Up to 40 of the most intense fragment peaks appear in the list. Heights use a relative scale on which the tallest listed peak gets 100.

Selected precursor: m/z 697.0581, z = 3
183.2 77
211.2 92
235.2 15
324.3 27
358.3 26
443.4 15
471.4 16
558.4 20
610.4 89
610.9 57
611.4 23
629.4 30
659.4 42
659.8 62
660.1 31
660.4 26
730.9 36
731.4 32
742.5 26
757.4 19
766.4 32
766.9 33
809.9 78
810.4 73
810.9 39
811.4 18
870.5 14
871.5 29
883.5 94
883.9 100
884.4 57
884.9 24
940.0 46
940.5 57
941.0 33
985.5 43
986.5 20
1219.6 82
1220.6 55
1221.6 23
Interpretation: IPLFSAAGLPHNEIGAQIAR[+14.0157] (very low, 25%) or IPLFSAAGLPHNE[+14.0157]IGAQIAR (very low, 15%)
Localization is not certain.
Neutral mass: 2088.152 Da
Labelled peaks (first sequence): 883.9 -> y17^2, 211.2 -> b2, 1219.6 -> y11, 809.9 -> y16^2, 183.2 -> a2, 940.5 -> y18^2, 1220.6 -> y11 M+1, 985.5 -> y9, 659.4 -> y19^3, 730.9 -> y14^2 or b14^2, 766.4 -> y15^2, 629.4 -> y6 or b6, 871.5 -> y8, 324.3 -> b3, 742.5 -> y7, 986.5 -> y9 M+1, 558.4 -> b5, 757.4 -> b8, 471.4 -> b4, 443.4 -> a4, 870.5 -> b9

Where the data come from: Peptides were generated by digestion with trypsin. Source instrument: Orbitrap Fusion. Low-resolution MS/MS; allow 0.5 m/z on fragment masses.